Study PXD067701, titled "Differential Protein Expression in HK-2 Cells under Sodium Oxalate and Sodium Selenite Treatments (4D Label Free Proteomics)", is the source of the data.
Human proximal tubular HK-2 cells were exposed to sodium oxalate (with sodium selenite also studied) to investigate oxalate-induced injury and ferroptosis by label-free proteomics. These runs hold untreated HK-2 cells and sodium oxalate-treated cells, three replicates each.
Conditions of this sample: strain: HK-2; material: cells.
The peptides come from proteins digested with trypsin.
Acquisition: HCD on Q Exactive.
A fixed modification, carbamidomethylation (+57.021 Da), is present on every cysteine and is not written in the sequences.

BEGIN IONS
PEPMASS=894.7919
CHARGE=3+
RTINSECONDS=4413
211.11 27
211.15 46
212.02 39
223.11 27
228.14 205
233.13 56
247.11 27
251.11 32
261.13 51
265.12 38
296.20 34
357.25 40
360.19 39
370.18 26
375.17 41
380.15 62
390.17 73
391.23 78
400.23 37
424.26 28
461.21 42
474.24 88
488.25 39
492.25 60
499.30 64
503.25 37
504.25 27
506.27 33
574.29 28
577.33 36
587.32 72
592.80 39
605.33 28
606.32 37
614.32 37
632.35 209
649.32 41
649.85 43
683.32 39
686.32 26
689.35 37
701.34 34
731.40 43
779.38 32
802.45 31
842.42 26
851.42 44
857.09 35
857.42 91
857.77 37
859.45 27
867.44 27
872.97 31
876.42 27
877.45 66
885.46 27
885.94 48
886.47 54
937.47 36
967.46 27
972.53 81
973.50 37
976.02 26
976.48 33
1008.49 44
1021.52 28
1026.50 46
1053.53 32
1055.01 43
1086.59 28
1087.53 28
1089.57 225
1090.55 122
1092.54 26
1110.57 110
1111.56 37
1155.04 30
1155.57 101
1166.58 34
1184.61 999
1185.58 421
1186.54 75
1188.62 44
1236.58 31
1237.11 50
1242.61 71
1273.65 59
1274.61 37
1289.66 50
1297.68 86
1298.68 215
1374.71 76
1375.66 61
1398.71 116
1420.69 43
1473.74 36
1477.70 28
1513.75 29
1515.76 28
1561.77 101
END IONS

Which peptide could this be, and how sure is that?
{"IPYEAGTYSLNVTYGGHQVPGSPFK": "99%"}

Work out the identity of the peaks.
b2 at 211.15, y3 at 391.23, b4 at 503.25, b5 at 574.29, y6-18 at 614.32, y6 at 632.35, y7 at 731.40, y16-17^2 at 842.42, y8 at 859.45, y17-18^2 at 885.46, y17-17^2 at 885.94, b18-18^2 at 967.46, y19^2 at 1026.50, y10 at 1053.53, y20^2 at 1055.01, y21^2 at 1090.55, y11-18 at 1092.54, y11 at 1110.57, y22^2 at 1155.04, b23-17^2 at 1186.54, y23^2 at 1236.58, y12 at 1273.65, y14 at 1473.74

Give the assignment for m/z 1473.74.
m/z 1473.74 is labelled y14, which refers to the last 14 residues (VTYGGHQVPGSPFK), charge 1+.

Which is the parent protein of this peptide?
Filamin-A (FLNA, P21333), residues 1415 to 1439.